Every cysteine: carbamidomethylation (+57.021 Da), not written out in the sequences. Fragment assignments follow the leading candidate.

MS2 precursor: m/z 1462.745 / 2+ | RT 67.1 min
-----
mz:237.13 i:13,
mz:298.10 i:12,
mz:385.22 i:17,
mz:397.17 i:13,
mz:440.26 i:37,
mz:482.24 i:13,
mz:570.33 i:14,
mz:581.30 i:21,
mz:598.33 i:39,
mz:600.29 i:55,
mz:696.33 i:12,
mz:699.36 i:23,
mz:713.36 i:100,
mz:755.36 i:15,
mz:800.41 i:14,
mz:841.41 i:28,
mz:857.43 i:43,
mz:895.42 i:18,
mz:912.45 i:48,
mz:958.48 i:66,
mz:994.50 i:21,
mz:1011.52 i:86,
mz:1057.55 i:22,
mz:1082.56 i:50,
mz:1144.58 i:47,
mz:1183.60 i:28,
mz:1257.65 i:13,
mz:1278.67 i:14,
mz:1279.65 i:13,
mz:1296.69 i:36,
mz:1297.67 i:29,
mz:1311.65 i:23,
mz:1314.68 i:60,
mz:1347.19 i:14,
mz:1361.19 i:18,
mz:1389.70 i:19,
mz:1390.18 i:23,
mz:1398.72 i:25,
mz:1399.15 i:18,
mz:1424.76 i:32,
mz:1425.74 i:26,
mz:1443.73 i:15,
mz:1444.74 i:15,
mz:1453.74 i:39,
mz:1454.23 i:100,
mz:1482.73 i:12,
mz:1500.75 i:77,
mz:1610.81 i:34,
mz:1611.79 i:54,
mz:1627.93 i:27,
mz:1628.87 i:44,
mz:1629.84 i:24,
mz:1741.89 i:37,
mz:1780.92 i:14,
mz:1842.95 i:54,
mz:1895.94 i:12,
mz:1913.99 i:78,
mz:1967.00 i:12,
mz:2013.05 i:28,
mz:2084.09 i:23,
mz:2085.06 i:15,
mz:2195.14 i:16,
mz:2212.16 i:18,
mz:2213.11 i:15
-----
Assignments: 440.26 y4; 600.29 y5 +C; 699.36 y6 +V; 800.41 y7 +T; 857.43 y8 +G; 958.48 y9 +T; 1057.55 y10 +V; 1144.58 y11 +S; 1257.65 y12 +L; 1314.68 y13 +G; 1443.73 y14 +E; 1500.75 y15 +G; 1741.89 y17 +LQ; 1842.95 y18 +T; 1913.99 y19 +A; 2013.05 y20 +V; 2084.09 y21 +A; 2212.16 y22 +Q; 385.22 b3 +KQQ; 598.33 b5 +NV; 713.36 b6 +D; 841.41 b7 +Q; 912.45 b8 +A; 1011.52 b9 +V; 1082.56 b10 +A; 1183.60 b11 +T; 1296.69 b12 +L; 1424.76 b13 +Q; 1610.81 b15 +GE; 1780.92 b17 +GL; 1967.00 b19 +SV; 1311.65 b25(2+); 1361.19 b26(2+) +V; 1389.70 b27(2+) +G; 1297.67 y13-NH3; 1482.73 y15-H2O; 1611.79 y16-NH3; 1390.18 y27-NH3(2+); 482.24 b4-NH3; 581.30 b5-NH3; 696.33 b6-NH3; 895.42 b8-NH3; 994.50 b9-NH3; 1278.67 b12-H2O; 1279.65 b12-NH3; 570.33 a5; 1453.74 precursor-H2O(2+); 1454.23 precursor-NH3(2+); 237.13 HV internal; 298.10 CH internal; 397.17 VCH internal; 1444.74 y14 iso1
Likeliest peptide: KQQNVDQAVATLQGEGLSVTGTVCHVGK (prob. 0.99)
Modifications: only the fixed ones; Precursor neutral mass: 2923.475 Da; Order not shown by the fragments: K1-Q3, N4-V5

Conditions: Sampled organism(s): Homo sapiens. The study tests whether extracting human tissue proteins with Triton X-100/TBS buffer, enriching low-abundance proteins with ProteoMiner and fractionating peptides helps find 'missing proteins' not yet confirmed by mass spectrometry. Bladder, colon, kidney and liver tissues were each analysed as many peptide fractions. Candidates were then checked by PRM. The protease used was trypsin. The fragmentation method was HCD.